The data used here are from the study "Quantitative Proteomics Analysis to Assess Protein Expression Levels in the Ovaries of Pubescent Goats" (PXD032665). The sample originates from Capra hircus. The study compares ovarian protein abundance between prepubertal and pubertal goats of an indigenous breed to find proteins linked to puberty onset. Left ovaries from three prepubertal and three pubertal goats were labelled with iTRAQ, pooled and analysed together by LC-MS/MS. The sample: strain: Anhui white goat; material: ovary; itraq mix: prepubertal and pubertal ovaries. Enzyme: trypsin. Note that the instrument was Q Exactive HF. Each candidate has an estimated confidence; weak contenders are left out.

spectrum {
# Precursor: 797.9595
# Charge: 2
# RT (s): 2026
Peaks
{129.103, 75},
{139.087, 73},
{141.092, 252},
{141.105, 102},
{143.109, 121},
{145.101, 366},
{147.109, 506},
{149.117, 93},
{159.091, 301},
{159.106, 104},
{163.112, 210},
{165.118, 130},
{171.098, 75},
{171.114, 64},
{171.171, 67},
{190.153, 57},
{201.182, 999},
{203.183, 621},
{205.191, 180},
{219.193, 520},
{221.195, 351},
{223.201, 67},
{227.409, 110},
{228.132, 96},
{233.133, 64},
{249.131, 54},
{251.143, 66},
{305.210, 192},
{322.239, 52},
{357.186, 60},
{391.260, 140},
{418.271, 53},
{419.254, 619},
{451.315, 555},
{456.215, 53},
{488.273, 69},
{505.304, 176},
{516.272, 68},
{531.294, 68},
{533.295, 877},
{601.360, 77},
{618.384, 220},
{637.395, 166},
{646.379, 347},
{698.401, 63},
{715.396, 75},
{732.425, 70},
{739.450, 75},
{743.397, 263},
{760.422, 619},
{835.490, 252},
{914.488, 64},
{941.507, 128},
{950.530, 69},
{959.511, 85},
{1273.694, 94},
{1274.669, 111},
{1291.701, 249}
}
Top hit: [iTRAQ8plex]-NNLNPTWK[iTRAQ8plex]
Probability correct: 0.98
Modified residues: an iTRAQ 8-plex tag on the N-terminus and an iTRAQ 8-plex tag on K8; Calculated monoisotopic mass: 1593.9088 Da; Precursor error: -2.8 ppm; Matched intensity: 42%; Backbone bonds with an ion: 6 of 7; Observed mass: 1593.904 Da; Residues whose order the peaks leave open: P5-T6
Ions assigned: 451.315 (y1 +K[iTRAQ8plex]) | 637.395 (y2 +W) | 835.490 (y4 +PT) | 419.254 (b1 +[iTRAQ8plex]-N) | 533.295 (b2 +N) | 646.379 (b3 +L) | 760.422 (b4 +N) | 516.272 (b2-NH3) | 743.397 (b4-NH3) | 391.260 (a1) | 505.304 (a2) | 618.384 (a3) | 732.425 (a4) | 228.132 (internal NL) | 159.091 (imm W) | 305.210 (cleaved tag)